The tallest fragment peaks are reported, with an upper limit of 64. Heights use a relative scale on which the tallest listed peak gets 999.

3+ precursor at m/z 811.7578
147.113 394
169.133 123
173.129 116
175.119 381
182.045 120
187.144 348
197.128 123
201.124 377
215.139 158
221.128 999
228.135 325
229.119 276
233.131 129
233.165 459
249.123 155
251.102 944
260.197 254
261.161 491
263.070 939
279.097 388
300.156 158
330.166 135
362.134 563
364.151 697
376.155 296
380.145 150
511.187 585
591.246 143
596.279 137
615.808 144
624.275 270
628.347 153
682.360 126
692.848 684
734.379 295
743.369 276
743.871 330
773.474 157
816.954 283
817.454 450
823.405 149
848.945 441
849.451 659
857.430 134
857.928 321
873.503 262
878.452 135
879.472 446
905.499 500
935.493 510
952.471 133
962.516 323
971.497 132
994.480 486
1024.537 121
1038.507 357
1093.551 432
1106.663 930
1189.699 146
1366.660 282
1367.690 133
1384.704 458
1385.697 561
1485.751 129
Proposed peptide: TFDM(+15.99)IISDLQM(+15.99)PHVTGIELLK
P(correct): 0.90
PTMs: oxidation on M4 and oxidation on M11
Chemical formula: C108H177N25O34S2
Precursor error: +7.6 ppm
Backbone bonds with an ion: 10 of 20
Precursor neutral mass: 2432.252 Da
Fragment ions:
147.113 → y1
187.144 → y3(2+)
221.128 → a2
249.123 → b2
260.197 → y2
300.156 → int(GIE)
364.151 → b3
376.155 → int(DM(+15.99)I)
511.187 → b4
596.279 → a5
624.275 → b5
773.474 → y7
816.954 → y15-CH4SO(2+)
817.454 → y15-CH4SO(2+)+i
848.945 → y15(2+)
849.451 → y15(2+)+i
905.499 → y16(2+)
1106.663 → y10
1189.699 → y11-CH4SO

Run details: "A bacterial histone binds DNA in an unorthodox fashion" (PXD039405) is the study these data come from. Sample details: organism: Bdellovibrio bacteriovorus; material: cells; extract: whole cell extract; method: Q Exactive, HCD, 120 min gradient. The protease here was trypsin. Frag. method: HCD.